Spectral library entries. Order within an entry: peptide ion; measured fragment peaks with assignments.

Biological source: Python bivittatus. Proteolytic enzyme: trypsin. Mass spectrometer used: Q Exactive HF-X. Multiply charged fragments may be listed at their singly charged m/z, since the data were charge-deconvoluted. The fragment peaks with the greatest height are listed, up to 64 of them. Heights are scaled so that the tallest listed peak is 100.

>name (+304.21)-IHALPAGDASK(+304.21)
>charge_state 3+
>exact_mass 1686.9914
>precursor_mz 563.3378
m/z  Rel. Int.  Ion
110.072  22  H immonium
141.102  14  int PA-CO
169.097  11  int PA
209.103  2  int HA
209.573  1
226.119  5  int PAG
230.170  4
233.180  2
244.093  2  int AGD
265.155  1
277.681  2
295.140  1
304.177  1
305.214  7  cleaved tag
315.130  1  int AGDA
322.187  1  int HAL
323.135  1
341.146  13  int PAGD
384.187  2
388.289  2
390.303  9  a1+
412.183  2  int PAGDA
417.295  1
418.298  37  b1+
451.320  14  y1+
527.362  14  a2+
538.352  21  y2+
555.357  100  b2+
572.384  1
598.399  10  a3+
609.389  16  y3+
626.394  71  b3+
711.483  11  a4+
724.416  5  y4+
739.478  22  b4+
763.427  1  y5-H2O+
781.438  18  y5+
794.407  2
852.475  13  y6+
862.460  1
931.517  2  y7-H2O+
949.527  20  y7+
1079.617  1  b8+
1125.748  2
Probability: 0.99